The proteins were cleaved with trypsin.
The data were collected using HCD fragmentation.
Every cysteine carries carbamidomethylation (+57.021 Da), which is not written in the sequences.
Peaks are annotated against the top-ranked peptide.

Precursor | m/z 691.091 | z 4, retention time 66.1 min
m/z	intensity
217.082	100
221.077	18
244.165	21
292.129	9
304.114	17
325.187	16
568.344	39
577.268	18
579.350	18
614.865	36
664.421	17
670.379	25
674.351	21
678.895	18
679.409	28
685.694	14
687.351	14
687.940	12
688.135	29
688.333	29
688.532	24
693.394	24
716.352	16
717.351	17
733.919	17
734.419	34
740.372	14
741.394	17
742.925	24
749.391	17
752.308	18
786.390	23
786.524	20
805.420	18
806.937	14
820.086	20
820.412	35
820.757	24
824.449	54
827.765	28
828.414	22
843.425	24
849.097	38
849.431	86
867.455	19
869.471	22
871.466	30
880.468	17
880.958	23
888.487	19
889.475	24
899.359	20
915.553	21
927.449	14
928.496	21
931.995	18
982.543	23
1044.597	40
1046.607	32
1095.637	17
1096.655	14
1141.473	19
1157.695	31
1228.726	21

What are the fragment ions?
217.082 is b2, 304.114 is b3, 579.350 is y9(2+), 614.865 is y10(2+), 670.379 is y11-17(2+), 678.895 is y11(2+), 733.919 is y12-18(2+), 734.419 is y12-17(2+), 742.925 is y12(2+), 749.391 is y18(3+), 786.524 is y6, 820.086 is y20(3+), 824.449 is y13(2+), 849.097 is y21(3+), 849.431 is y21(3+)+i, 888.487 is y14(2+), 899.359 is b8, 915.553 is y7, 931.995 is y15(2+), 1044.597 is y8, 1157.695 is y9, 1228.726 is y10

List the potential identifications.
* SESPDHM[+15.9949]VSQYQQALEEIERLKK: confident

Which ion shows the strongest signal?
The peak at m/z 217.082 is the ion b2, which here means the first 2 residues (SE), charge 1+.

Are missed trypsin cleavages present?
After R20 and K22; 2 in total.

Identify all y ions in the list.
y6, y7, y8, y9, y10, y11, y12, y13, y14, y15, y18, y20 and y21.

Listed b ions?
b2, b3 and b8.